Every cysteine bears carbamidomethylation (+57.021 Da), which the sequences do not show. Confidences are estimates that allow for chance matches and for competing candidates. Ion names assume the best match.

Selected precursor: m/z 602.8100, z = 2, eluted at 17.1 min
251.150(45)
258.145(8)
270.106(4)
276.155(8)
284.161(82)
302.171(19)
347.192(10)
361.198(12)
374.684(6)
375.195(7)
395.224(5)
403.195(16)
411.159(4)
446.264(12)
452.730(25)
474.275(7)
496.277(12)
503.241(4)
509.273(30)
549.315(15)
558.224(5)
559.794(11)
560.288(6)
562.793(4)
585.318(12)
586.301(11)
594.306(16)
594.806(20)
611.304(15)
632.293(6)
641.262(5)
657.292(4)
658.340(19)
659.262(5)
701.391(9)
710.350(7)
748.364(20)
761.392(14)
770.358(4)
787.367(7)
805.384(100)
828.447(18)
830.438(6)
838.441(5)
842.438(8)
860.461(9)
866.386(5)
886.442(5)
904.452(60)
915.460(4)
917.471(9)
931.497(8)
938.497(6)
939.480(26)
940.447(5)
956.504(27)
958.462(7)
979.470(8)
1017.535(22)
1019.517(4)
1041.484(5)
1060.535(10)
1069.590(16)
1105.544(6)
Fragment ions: 474.275 [y4] | 701.391 [y6 +VQ] | 830.438 [y7 +E] | 917.471 [y8 +S] | 1105.544 [y10 +ST] | 375.195 [b4] | 347.192 [a4] | 594.306 [precursor-17(2+)] | 594.806 [precursor-17(2+)+i]
Best match: VSTSEVQDALR, 0.90
Modified residues: none; Monoisotopic mass: 1203.6095 Da; Bond coverage: 5 of 10; Precursor neutral mass: 1203.605 Da; Stretches of unproven order: S2-T3, V6-Q7, D8-R11
Another precursor seems to contribute: STLVGHDTFTK/2 at m/z 603.31, with 302.171 [b3] | 496.277 [y4] | 611.304 [y5] | 710.350 [b7] | 748.364 [y6] | 805.384 [y7] | 904.452 [y8] | 958.462 [b9] | 1017.535 [y9]

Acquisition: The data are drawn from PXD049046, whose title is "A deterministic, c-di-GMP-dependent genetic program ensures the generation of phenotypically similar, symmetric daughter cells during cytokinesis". The specimen is from Myxococcus xanthus. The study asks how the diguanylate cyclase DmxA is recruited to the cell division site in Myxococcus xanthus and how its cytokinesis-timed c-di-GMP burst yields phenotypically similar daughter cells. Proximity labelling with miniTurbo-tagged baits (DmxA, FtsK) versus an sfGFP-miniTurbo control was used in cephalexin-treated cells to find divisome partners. Experimental condition: material: cells; treatment: biotin 100 µM and cephalexin 35 µg/ml; time: 4 h; medium: 1% CTT liquid medium; extract: streptavidin enrichment of biotinylated proteins, on-bead tryptic digest. The digesting enzyme was trypsin. Acquired on Orbitrap Exploris 480 with HCD.